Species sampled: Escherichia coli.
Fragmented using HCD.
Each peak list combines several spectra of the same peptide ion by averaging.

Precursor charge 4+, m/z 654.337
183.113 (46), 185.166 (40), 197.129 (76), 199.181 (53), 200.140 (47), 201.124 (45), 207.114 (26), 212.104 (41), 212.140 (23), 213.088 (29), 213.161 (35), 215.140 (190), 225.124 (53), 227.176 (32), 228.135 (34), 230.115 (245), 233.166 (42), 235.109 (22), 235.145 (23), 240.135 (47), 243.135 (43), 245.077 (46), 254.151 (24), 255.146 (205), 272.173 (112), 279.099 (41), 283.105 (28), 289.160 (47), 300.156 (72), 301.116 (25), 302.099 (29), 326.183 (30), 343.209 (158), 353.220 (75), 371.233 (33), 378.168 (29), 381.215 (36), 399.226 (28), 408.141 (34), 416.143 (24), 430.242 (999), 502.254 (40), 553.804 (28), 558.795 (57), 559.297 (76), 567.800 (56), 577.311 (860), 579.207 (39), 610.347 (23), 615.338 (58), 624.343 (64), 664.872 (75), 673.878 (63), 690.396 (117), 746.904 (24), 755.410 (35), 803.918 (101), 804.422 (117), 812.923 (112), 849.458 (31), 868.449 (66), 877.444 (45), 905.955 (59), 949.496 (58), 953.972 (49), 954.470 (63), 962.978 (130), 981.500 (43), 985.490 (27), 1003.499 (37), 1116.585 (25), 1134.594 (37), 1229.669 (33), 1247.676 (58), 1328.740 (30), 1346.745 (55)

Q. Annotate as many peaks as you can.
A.
272.17: y(2)+
343.21: y(3)+
430.24: y(4)+
577.31: y(5)+
289.16: y(5)++
690.40: y(6)+
243.14: b(2)+
300.16: b(3)+
399.23: b(4)+
1134.59: b(10)+
567.80: b(10)++
1247.68: b(11)+
624.34: b(11)++
1346.75: b(12)+
673.88: b(12)++
755.41: b(13)++
812.92: b(14)++
877.44: b(15)++
905.96: b(16)++
962.98: b(17)++
255.15: y(2)-NH3+
326.18: y(3)-NH3+
207.11: y(4)-NH3++
559.30: y(5)-H2O+
225.12: b(2)-H2O+
381.22: b(4)-H2O+
1003.50: b(9)-H2O+
502.25: b(9)-H2O++
1116.59: b(10)-H2O+
558.80: b(10)-H2O++
1229.67: b(11)-H2O+
615.34: b(11)-H2O++
1328.74: b(12)-H2O+
664.87: b(12)-H2O++
803.92: b(14)-H2O++
953.97: b(17)-H2O++
954.47: b(17)-NH3++
215.14: a(2)+
371.23: a(4)+
185.17: internal IV-CO
199.18: internal LI-CO
200.14: internal NL-CO
213.16: internal IV
227.18: internal LI
228.14: internal NL
235.11: internal FS
245.08: internal DE
279.10: internal YD
283.11: internal EGN-H2O
301.12: internal EGN
302.10: internal DEG
378.17: internal VYD
408.14: internal YDE
416.14: internal DEGN
804.42: b(14)-H2O++ M+1

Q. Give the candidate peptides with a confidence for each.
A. ELGVNQDKHLIVYDEGNLFSAPR
Match probability: 99%

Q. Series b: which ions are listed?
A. b2, b3, b4, b10, b11, b12, b13, b14, b15, b16 and b17.

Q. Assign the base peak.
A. The signal at m/z 430.242 corresponds to y(4)+, namely the last 4 residues (SAPR), charge 1+.